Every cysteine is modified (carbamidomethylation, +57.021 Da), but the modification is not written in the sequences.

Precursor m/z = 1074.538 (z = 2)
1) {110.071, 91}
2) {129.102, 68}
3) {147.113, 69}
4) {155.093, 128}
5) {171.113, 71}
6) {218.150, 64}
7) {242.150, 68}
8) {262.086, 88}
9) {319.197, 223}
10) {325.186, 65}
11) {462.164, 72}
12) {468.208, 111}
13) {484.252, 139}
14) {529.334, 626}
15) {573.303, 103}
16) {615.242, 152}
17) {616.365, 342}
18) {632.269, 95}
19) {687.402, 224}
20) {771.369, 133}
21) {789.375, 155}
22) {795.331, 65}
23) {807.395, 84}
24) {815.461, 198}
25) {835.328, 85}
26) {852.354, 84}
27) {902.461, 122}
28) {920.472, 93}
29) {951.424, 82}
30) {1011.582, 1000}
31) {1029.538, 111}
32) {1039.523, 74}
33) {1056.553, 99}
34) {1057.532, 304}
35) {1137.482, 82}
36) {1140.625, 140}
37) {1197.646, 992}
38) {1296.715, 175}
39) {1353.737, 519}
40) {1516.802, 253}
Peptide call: VAAENM[Oxidation]YGVGEPVQASPITAK
Conf.: secure, 99%
Modified residues: oxidation on M6 | Bonds covered: 15 of 20 | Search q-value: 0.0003 | Protein match: Titin (TTN, Q8WZ42) | Residues: 14784-14804 | Taxon: Homo sapiens | Residues the ladder does not order: V1-A2, E4-M6, P12-V13, P17-I18
Ions assigned:
  129.10 y1-H2O
  147.11 y1
  171.11 b2
  218.15 y2
  242.15 b3
  262.09 internal-NM[Oxidation]
  319.20 y3
  325.19 internal-PVQ
  462.16 internal-AENM[Oxidation]
  468.21 b5-NH3
  529.33 y5
  615.24 b6-NH3
  616.37 y6
  632.27 b6
  687.40 y7
  795.33 b7
  815.46 y8
  835.33 b8-NH3
  852.35 b8
  951.42 b9
  1011.58 y10
  1137.48 b11
  1140.63 y11
  1197.65 y12
  1296.72 y13
  1353.74 y14
  1516.80 y15

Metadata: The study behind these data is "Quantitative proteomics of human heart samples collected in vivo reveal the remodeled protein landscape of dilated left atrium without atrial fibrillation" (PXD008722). The sample under study is from Homo sapiens. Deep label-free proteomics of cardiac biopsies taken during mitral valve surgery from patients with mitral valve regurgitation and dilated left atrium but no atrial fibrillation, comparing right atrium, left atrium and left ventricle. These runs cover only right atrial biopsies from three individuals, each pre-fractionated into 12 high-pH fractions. Experimental condition: material: right atrium biopsy; clinical group: mitral valve regurgitation; fraction: 10. Protease: trypsin. Fragmentation was carried out by HCD, with Q Exactive as the instrument.